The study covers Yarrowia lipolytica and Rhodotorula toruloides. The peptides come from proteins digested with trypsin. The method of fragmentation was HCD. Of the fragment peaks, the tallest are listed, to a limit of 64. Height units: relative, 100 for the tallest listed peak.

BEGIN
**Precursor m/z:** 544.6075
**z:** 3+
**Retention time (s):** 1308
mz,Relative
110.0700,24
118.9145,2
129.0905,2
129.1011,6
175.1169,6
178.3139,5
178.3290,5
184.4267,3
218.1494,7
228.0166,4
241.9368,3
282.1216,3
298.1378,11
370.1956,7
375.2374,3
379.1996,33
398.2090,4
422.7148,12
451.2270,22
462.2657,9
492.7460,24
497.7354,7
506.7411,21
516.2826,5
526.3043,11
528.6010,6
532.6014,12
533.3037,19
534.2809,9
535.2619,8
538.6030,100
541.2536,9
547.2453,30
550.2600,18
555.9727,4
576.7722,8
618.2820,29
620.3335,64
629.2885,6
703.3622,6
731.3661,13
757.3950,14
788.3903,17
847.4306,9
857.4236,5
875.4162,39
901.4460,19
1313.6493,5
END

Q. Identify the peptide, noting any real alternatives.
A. RSSTDALGSHSASISR - 99%

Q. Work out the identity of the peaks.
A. 538.6030 (precursor-H2O³⁺), 620.3335 (y6), 875.4162 (b9), 379.1996 (y7²⁺), 547.2453 (b5), 618.2820 (b6), 110.0700 (imm. H), 451.2270 (y9²⁺), 506.7411 (b10²⁺), 533.3037 (y5), 901.4460 (y9), 550.2600 (b11²⁺), 788.3903 (b8), 757.3950 (y7), 731.3661 (b7), 422.7148 (y8²⁺), 541.2536 (b11-H2O²⁺), 534.2809 (y11-H2O²⁺), 462.2657 (y4), 576.7722 (b12-H2O²⁺), 497.7354 (b10-H2O²⁺), 370.1956 (y7-H2O²⁺), 629.2885 (b13²⁺), 175.1169 (y1), 516.2826 (y5-NH3), 375.2374 (y3)